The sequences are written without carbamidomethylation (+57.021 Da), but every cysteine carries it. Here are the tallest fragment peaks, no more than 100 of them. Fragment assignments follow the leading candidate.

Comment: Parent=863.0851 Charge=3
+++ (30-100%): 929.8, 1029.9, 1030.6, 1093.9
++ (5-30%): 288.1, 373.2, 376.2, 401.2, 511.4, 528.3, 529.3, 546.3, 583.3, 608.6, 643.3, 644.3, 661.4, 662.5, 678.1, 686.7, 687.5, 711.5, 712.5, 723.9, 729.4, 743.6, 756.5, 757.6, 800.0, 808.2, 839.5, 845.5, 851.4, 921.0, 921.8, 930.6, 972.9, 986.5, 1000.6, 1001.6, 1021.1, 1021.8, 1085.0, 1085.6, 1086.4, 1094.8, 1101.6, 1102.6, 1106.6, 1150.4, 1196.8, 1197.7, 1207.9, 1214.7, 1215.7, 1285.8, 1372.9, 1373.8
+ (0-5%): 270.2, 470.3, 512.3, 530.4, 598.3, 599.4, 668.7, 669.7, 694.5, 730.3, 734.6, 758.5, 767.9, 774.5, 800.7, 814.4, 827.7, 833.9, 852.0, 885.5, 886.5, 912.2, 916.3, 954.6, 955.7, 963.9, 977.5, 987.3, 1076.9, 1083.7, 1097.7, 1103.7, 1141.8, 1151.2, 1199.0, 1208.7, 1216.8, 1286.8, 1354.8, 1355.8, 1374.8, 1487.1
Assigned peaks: -
Candidates, best first: no reliable match
Neutral mass: 2586.233 Da

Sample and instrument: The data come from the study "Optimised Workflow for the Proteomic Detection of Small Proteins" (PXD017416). The sample was obtained from Bacillus subtilis subsp. subtilis str. 168. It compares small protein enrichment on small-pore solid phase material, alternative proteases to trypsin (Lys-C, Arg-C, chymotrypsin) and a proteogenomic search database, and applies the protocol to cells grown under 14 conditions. The sample: strain: 168 trp+; material: cells; extract: trypsin digest; method: LTQ Orbitrap Elite, CID. Protease: trypsin. The spectra were recorded with CID fragmentation. Fragment masses are of low resolution, good to about 0.5 m/z.